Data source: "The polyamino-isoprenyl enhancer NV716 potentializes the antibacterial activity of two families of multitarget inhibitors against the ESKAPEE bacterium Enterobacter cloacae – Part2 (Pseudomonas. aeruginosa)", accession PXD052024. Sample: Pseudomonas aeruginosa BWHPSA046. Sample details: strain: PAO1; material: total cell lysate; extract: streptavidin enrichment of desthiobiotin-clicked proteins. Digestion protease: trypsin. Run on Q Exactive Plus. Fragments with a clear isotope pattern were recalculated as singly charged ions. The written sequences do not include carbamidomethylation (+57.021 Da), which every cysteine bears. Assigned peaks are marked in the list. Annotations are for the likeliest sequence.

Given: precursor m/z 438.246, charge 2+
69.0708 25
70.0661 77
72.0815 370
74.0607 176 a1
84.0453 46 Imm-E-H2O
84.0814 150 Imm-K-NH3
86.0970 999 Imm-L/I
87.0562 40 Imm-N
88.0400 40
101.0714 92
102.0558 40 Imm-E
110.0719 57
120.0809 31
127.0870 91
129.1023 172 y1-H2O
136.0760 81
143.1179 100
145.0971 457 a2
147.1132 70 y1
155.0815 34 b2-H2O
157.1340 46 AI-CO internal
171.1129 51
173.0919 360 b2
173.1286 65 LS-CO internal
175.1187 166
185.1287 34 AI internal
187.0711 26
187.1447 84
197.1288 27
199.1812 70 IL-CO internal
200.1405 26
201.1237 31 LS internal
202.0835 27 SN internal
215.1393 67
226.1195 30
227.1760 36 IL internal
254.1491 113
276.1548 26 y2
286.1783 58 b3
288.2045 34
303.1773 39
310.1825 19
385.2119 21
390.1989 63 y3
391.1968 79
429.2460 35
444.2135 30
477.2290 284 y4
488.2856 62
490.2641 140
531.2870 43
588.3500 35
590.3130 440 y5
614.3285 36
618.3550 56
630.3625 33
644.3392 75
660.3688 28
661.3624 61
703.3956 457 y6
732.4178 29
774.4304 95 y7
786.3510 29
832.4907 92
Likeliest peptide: TAILSNEK - high, 99%
Molecular formula: C37H66N10O14
Calculated monoisotopic mass: 874.4760 Da
Bond coverage: 7 of 7
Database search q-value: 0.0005
Protein: Beta sliding clamp (dnaN, Q9I7C4)
Residues: 271-278
Organism: Pseudomonas aeruginosa
Neutral mass: 874.477 Da
Residues whose order the peaks leave open: none